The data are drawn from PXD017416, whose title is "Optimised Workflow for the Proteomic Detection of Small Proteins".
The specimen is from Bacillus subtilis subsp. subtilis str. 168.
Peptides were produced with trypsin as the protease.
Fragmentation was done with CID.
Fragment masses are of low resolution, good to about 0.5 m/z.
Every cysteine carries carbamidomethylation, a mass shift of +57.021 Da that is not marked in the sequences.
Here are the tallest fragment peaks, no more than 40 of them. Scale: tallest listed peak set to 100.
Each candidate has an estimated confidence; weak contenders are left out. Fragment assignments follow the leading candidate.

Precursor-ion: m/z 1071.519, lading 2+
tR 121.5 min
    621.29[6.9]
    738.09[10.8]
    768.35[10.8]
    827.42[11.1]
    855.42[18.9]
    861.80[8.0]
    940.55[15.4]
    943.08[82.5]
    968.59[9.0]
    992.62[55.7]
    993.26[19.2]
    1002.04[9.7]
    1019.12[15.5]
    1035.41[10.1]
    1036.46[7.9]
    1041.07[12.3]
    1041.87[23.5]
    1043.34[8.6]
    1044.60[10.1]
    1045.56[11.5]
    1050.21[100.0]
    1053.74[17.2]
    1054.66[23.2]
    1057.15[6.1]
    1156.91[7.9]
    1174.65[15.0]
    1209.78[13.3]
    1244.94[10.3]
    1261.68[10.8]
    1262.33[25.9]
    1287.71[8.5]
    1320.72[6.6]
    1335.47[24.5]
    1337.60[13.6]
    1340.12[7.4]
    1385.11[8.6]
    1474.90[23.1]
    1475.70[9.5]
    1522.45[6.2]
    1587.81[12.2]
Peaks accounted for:
943.08  y(16)++
992.62  y(17)++
1474.90  y(12)
855.42  y(7)
1174.65  b(10)
1337.60  y(11)
1209.78  y(10)
1587.81  y(13)
738.09  y(12)++
768.35  y(6)
1044.60  b(9)-NH3
968.59  y(8)
1287.71  b(11)
621.29  y(5)
1320.72  y(11)-NH3
Possible sequences:
#1 (+43.01)-DVPEALHQQILSFCEANK: likely
Observed mass: 2141.023 Da